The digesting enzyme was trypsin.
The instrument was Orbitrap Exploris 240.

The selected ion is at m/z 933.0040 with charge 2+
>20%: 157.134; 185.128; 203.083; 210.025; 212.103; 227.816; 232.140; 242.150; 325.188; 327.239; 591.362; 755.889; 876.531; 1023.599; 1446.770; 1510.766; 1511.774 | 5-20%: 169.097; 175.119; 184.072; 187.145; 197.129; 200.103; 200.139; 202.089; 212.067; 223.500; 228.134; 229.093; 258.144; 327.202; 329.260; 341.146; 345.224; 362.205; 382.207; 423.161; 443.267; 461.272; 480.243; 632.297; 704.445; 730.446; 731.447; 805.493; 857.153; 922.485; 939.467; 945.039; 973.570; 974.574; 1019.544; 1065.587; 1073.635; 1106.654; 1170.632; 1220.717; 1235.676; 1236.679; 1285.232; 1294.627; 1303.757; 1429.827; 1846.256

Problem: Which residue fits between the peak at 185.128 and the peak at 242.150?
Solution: Gap 57.022: glycine (G), residue mass 57.021.

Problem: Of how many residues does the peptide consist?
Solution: Its length is 17 residues.

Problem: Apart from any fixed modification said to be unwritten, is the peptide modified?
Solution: Yes, it is modified: oxidation on M8.

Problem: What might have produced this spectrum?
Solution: ALGIPNEM[+15.9949]FATLFVIGR (very strong)

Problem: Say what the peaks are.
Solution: a2 = 157.134 | y1 = 175.119 | b2 = 185.128 | y2 = 232.140 | b3 = 242.150 | int. IPN = 325.188 | int. PNE = 341.146 | y3 = 345.224 | int. TLF = 362.205 | int. GIPN = 382.207 | int. TLFV = 461.272 | y5 = 591.362 | y6 = 704.445 | y13^2 = 755.889 | y7 = 805.493 | y8 = 876.531 | y9 = 1023.599 | y10 = 1170.632 | y11-CH4SO = 1235.676 | y11-CH4SO iso1 = 1236.679 | y13-CH4SO = 1446.770 | y13 = 1510.766 | y13 iso1 = 1511.774